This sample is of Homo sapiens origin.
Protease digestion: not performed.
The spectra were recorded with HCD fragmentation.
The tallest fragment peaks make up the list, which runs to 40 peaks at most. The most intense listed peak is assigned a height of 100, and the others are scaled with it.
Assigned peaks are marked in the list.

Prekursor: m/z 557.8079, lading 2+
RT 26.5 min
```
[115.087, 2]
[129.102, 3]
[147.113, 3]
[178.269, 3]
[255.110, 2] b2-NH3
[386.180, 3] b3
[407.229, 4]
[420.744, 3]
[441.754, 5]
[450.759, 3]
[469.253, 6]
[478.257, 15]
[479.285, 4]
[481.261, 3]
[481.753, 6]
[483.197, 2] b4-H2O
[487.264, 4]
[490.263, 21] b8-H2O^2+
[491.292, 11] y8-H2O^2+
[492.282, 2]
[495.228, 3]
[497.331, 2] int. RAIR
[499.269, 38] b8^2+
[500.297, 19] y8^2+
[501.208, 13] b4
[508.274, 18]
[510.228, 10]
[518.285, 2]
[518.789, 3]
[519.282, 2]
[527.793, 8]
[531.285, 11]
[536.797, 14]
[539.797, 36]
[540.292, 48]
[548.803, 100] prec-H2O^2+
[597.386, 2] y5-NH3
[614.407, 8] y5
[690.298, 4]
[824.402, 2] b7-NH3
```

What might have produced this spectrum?
  DRNDRAIRV | good, 95%